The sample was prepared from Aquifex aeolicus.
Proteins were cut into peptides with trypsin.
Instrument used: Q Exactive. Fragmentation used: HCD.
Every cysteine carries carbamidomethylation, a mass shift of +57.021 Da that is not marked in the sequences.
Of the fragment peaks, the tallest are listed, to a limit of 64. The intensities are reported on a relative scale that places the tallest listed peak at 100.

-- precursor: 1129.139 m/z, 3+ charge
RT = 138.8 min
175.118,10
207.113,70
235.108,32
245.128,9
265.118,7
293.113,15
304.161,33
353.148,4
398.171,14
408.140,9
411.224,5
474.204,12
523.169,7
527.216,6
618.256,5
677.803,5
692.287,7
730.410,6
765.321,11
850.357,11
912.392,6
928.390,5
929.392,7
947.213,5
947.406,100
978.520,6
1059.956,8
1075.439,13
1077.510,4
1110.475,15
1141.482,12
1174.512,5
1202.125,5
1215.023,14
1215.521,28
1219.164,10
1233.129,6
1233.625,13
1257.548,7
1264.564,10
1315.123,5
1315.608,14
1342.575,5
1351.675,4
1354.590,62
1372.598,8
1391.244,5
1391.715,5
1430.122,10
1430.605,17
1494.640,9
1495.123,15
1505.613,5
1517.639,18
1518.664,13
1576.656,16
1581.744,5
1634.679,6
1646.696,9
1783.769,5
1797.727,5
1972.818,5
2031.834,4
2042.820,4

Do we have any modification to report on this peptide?
No, none to report.

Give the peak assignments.
175.118 [y1], 207.113 [a2], 235.108 [b2], 245.128 [int PF], 265.118 [int YE-CO], 293.113 [int YE], 304.161 [y2], 398.171 [b3], 408.140 [int YED], 474.204 [y9²⁺], 523.169 [int YEDD], 527.216 [b4], 677.803 [y12²⁺], 692.287 [y6], 850.357 [y8], 929.392 [y9-H2O], 947.406 [y9], 1059.956 [y18²⁺], 1110.475 [y10], 1141.482 [y19²⁺], 1215.023 [y20²⁺], 1215.521 [y20²⁺ iso1], 1257.548 [y11], 1264.564 [y21²⁺], 1354.590 [y12], 1372.598 [y23²⁺], 1430.122 [y24²⁺], 1494.640 [y25²⁺], 1517.639 [y13], 1646.696 [y14], 1783.769 [y15], 2031.834 [b16]

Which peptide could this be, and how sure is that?
SFYEDDTVFYFSTHEYPFYPGTGSEDER (confident, 99%)

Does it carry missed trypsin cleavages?
Zero missed sites.

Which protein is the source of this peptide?
Acetoin utilization protein (acuC2, O67877), residues 172 to 199.

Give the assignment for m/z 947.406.
The signal at m/z 947.406 is annotated y9: the last 9 residues (PGTGSEDER), charge 1+.

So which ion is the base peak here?
m/z 947.406 corresponds to y9, i.e. the last 9 residues (PGTGSEDER), charge 1+.